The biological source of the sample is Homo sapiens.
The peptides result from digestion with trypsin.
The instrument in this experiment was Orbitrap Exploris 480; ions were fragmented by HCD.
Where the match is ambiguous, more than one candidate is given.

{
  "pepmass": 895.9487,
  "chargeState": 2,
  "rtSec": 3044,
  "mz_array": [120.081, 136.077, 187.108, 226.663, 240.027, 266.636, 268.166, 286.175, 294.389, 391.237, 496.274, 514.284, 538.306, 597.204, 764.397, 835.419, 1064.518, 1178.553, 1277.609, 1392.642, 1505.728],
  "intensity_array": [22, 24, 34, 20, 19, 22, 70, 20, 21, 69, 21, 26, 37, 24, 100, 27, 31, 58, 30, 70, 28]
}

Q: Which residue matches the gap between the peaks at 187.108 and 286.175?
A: Here the gap is 99.067, a match for valine (V) with its residue mass of 99.068.

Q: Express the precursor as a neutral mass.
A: By the relation M = (m/z − 1.00728) × 2, M is 1789.883 Da.

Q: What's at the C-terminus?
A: That is lysine (K).

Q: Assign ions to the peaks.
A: 391.237 is y3, 538.306 is y4, 764.397 is y6, 835.419 is y7, 1064.518 is y9, 1178.553 is y10, 1277.609 is y11, 1392.642 is y12, 1505.728 is y13, 187.108 is b2, 286.175 is b3, 514.284 is b5, 268.166 is b3-H2O, 496.274 is b5-H2O, 120.081 is F immonium

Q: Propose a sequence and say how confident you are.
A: VSVLDVNDNAPEFPFK
Certainty: 99%

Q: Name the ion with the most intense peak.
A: That peak, m/z 764.397, is y6: the last 6 residues (PEFPFK), charge 1+.

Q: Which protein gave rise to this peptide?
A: Cadherin-related family member 5 (CDHR5, Q9HBB8), residues 112 to 127.

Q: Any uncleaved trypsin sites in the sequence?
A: None were missed.

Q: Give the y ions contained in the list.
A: y3, y4, y6, y7, y9, y10, y11, y12 and y13.